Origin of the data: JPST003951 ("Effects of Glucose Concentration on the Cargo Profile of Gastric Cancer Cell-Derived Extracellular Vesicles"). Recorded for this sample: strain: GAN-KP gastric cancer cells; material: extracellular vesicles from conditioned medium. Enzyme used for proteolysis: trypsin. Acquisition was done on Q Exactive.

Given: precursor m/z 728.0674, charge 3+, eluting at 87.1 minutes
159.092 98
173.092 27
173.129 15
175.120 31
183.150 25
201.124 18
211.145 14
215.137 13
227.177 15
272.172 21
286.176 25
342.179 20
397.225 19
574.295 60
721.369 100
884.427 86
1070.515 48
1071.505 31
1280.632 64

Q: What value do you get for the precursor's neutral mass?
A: By the relation M = (m/z − 1.00728) × 3, M is 2181.180 Da.

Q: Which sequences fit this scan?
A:
1) TALLSLFGVPLWYFSQSPR (firm)

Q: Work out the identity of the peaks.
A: 159.09 imm. W; 173.09 b2; 173.13 internal LS-28; 175.12 y1; 183.15 internal PL-28; 201.12 internal LS; 211.15 internal PL; 227.18 internal LL; 272.17 y2; 286.18 b3; 342.18 y3-17; 397.23 internal PLW; 574.30 y5; 721.37 y6; 884.43 y7; 1070.52 y8; 1280.63 y10

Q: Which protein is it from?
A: SUN domain-containing protein 1 (Sun1, Q9D666), residues 767 to 785.

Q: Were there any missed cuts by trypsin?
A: Missed sites: 0.